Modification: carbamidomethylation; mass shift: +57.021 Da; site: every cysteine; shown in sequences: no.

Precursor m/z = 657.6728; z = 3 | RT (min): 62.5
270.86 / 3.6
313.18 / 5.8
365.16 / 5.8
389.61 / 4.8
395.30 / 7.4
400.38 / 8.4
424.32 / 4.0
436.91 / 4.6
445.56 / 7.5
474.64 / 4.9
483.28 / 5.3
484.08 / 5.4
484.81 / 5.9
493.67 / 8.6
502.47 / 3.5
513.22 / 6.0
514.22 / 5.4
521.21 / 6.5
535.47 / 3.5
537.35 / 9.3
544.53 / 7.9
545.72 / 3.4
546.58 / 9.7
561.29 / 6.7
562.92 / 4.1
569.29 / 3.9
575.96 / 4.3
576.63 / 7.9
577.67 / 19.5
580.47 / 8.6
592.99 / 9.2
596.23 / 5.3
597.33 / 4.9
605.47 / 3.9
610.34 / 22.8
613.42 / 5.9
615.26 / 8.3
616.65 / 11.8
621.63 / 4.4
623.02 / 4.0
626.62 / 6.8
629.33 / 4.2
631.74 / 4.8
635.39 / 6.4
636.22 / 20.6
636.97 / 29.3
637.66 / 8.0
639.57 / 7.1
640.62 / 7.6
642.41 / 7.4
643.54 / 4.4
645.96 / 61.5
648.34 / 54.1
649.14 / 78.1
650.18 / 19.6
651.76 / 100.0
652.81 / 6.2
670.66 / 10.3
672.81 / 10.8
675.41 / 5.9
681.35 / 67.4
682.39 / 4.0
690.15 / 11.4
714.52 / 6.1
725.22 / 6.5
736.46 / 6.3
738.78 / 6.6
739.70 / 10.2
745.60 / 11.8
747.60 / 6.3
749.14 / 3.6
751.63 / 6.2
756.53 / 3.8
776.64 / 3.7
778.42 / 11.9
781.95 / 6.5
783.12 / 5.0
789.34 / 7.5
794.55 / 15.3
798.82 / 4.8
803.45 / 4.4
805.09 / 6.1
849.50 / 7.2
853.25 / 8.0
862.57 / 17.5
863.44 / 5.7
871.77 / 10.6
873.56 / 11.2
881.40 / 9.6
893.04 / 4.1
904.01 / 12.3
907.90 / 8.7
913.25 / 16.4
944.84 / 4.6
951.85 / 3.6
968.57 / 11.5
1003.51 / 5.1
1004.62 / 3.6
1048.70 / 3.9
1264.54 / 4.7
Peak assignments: 395.30 y3 +FTK | 610.34 y5 +QS | 681.35 y6 +A | 794.55 y7 +L | 881.40 y8 +S | 968.57 y9 +S | 484.81 y9²⁺ | 577.67 y10²⁺ +W | 751.63 y13²⁺ +TVF | 873.56 y15²⁺ +PM[+15.9949] | 670.66 b6 | 1003.51 b8 +FW | 645.96 b11²⁺ +SSL | 745.60 b13²⁺ +AQ | 862.57 b15²⁺ +SF | 913.25 b16²⁺ +T | 580.47 b10-H2O²⁺ | 636.97 b11-H2O²⁺ | 904.01 b16-H2O²⁺ | 682.39 y6+i | 1004.62 b8+i
Leading candidate: PKPM[+15.9949]TVFWSSLAQSFTK [95%]
Mods: oxidation on M4
Explained intensity: 33%
Bonds covered: 13 of 16
Neutral mass: 1969.997 Da
Residues whose order the peaks leave open: P1-K2, P3-M4, T5-V6

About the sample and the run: The protease used was trypsin. Acquisition was done on LTQ Orbitrap. Fragment masses are of low resolution, good to about 0.5 m/z.